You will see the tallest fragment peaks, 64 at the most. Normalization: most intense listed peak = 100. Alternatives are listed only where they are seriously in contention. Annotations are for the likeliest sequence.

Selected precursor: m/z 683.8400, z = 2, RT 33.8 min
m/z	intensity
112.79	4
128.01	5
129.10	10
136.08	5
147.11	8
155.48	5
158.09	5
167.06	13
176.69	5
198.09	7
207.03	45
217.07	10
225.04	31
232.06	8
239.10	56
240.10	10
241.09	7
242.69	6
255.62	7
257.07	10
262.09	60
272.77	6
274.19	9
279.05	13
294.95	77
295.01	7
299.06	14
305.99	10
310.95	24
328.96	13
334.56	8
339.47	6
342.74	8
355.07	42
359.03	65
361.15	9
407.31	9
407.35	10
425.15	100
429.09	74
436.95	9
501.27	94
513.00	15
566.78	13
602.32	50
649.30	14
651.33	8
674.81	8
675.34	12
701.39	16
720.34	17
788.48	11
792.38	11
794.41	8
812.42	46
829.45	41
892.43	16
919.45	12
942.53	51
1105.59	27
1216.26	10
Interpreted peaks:
147.11: y1+ +K
501.27: y4+ +PQE
602.32: y5+ +T
701.39: y6+ +V
829.45: y7+ +Q
942.53: y8+ +I
1105.59: y9+ +Y
262.09: b2+ +M(ox)N
425.15: b3+ +Y
129.10: y1-H2O+
812.42: y7-NH3+
198.09: b2-CH4SO+
361.15: b3-CH4SO+
136.08: imm(Y)
Potential peptides:
#1 M(ox)NYIQVTPQEK (high)
Mods: oxidation on M1; Bond coverage: 7 of 10; Measured neutral mass: 1365.665 Da; Stretches of unproven order: M1-N2, P8-E10

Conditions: Sample from Homo sapiens. Precursor fragmentation: HCD.